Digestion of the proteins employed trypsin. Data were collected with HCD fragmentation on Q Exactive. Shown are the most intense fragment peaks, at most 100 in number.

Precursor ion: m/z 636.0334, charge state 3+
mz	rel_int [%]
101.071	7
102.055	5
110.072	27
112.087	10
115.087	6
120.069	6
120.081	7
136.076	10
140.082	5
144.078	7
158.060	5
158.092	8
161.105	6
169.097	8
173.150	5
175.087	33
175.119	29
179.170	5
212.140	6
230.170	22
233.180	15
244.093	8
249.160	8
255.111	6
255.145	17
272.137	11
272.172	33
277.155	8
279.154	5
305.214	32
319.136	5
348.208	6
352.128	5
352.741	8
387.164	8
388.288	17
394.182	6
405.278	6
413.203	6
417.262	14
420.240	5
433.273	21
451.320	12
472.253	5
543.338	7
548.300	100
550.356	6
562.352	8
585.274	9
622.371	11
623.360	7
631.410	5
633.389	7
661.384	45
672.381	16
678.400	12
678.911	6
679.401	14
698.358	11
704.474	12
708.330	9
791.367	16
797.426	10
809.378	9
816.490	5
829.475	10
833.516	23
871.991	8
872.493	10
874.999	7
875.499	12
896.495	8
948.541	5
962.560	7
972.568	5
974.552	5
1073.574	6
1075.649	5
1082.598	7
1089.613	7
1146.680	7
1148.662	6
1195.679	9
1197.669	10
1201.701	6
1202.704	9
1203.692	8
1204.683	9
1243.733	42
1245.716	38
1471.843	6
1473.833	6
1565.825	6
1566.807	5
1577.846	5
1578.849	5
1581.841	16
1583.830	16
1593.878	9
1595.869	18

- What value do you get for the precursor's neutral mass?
  Evaluating 3 × (m/z − 1.00728) gives 1905.078 Da.

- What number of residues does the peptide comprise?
  11 amino acid residues.

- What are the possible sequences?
  (tmtpro)-QDLPSLDEK(tmtpro)PR (very strong, 99%)

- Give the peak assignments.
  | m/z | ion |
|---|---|
| 548.300 | b(2) |
| 661.384 | b(3) |
| 1245.716 | y(8) |
| 272.172 | y(2) |
| 305.214 | intact tag |
| 175.119 | y(1) |
| 833.516 | y(4) |
| 433.273 | b(1) |
| 255.145 | y(2)-NH3 |
| 417.262 | y(4) 2+ |
| 704.474 | y(3) |
| 112.087 | imm R-NH3 |
| 158.092 | y(1)-NH3 |
| 352.741 | y(3) 2+ |
| 101.071 | imm Q |
| 633.389 | a(3) |
| 623.360 | y(8) 2+ |
| 405.278 | a(1) |
| 1073.574 | b(7) |
| 1148.662 | y(7) |
| 413.203 | int DLPS |
| 1473.833 | y(10) |
| 974.552 | int PSLDEK(tmtpro) |
| 102.055 | imm E |
| 948.541 | y(5) |
| 816.490 | y(4)-NH3 |

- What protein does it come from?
  Heat shock protein 105 kDa (HSPH1, Q92598), residues 186 to 196.

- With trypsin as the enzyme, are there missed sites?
  No site was missed.

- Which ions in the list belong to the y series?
  y1, y2, y3, y4, y5, y7, y8 and y10.